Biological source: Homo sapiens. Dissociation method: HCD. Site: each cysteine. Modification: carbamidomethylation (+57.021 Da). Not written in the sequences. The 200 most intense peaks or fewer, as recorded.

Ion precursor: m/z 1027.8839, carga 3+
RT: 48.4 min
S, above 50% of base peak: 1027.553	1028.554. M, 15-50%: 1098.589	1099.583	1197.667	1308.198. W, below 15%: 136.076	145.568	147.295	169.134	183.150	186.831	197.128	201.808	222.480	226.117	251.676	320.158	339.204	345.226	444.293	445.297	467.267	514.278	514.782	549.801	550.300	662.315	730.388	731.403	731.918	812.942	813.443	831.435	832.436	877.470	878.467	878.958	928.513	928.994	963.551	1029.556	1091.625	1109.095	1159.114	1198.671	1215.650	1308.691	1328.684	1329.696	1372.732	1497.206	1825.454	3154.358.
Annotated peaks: 345.226 y3, 444.293 y4, 730.388 y7, 831.435 y8, 514.278 y10^2+, 1098.589 y11, 549.801 y11^2+, 1197.667 y12, 1328.684 y13, 1159.114 y22^2+, 1215.650 y23^2+, 1308.198 y25^2+, 226.117 b3, 339.204 b4, 467.267 b5, 1091.625 b11, 877.470 b17^2+, 169.134 int. PV-28, 197.128 int. PV, 136.076 imm(Y), 445.297 y4 isotope, 550.300 y11^2+ isotope, 832.436 y8 isotope, 1198.671 y12 isotope, 1308.691 y25^2+ isotope, 1329.696 y13 isotope
Best candidate: GAPLQGQLVARPSSIN[Deamidated]YMVAPVTGNDVGIR
ID confidence: 90%
Not ruled out: none in contention
Chemical formula: C134H221N39O42S
Monoisotopic mass: 3080.6077 Da
From protein: Syntenin-1 (SDCBP, O00560)
Residues: 75-104
Taxon: Homo sapiens
Order not fixed by the main ion series: G1-P3, G6-Q7, V9-R11, P12-Y17, P21-V22, G24-D26, G28-R30